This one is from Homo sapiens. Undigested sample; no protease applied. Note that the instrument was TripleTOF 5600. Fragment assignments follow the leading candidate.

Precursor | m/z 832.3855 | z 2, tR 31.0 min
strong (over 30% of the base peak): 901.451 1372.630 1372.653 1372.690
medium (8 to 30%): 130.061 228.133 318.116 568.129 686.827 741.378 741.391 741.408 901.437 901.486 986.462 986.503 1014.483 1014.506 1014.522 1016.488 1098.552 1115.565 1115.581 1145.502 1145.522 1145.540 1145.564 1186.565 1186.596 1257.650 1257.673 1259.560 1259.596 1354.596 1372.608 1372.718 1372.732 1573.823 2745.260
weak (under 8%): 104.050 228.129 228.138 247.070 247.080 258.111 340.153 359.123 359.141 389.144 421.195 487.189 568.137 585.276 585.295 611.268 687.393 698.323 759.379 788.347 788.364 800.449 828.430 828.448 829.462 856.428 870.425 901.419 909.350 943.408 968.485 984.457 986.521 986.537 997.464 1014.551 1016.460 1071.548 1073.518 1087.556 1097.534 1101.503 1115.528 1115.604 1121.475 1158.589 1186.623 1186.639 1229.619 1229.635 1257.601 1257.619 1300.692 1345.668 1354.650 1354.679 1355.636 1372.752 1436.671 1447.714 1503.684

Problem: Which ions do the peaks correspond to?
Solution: y13 1436.671, b2 228.133, b5 585.295, b6 741.391, b7 828.430, b8 1014.506, b9 1115.565, b10 1186.596, b11 1257.619, b12 1372.653, b12^2 686.827, b13 1503.684, y4-H2O 389.144, b3-NH3 340.153, b8-NH3 997.464, b9-H2O 1097.534, b9-NH3 1098.552, b10-NH3^2 585.276, b12-H2O 1354.650, b12-NH3 1355.636, a8 986.503, a9 1087.556, a10 1158.589, a11 1229.635, AAD internal 258.111, ADM internal 318.116, NED internal 359.123, imm. M 104.050

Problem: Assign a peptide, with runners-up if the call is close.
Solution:
1. LNEDLRSWTAADMAA	99%

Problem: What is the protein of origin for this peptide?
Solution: HLA class I histocompatibility antigen, A alpha chain (HLA-A, P04439), residues 150 to 164 (shared; other genes: 1).

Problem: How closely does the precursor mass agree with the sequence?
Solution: The m/z should be 832.3909 in theory, so the error is -6.4 ppm.

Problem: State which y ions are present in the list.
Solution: y13.

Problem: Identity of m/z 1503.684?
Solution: At m/z 1503.684: b13, corresponding to the first 13 residues (LNEDLRSWTAADM), charge 1+.